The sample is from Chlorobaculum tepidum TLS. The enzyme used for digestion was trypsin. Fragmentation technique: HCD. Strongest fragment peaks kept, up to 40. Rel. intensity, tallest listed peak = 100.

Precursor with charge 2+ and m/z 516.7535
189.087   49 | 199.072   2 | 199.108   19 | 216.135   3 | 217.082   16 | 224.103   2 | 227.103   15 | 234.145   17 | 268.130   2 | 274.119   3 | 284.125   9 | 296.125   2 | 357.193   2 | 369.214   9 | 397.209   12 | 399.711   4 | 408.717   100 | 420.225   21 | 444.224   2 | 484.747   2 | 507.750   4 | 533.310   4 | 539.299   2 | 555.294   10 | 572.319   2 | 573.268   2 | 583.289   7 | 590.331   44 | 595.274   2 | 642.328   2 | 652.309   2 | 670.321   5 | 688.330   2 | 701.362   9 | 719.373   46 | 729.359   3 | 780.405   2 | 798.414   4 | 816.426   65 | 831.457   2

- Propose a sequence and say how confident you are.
  1. DTPEGLWSK: confident

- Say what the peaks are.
  408.717 y7²⁺; 816.426 y7; 189.087 a2; 719.373 y6; 590.331 y5; 420.225 y3; 199.108 int. TP; 234.145 y2; 217.082 b2; 227.103 int. PE; 397.209 int. PEGL; 284.125 int. PEG; 701.362 y6-H2O; 583.289 int. PEGLW; 670.321 int. PEGLWS; 399.711 y7-H2O²⁺; 533.310 y4; 798.414 y7-H2O; 507.750 p-H2O²⁺; 216.135 y2-H2O; 274.119 int. WS; 357.193 int. GLW; 199.072 b2-H2O; 444.224 int. GLWS; 572.319 y5-H2O; 595.274 b6-H2O; 296.125 b3-H2O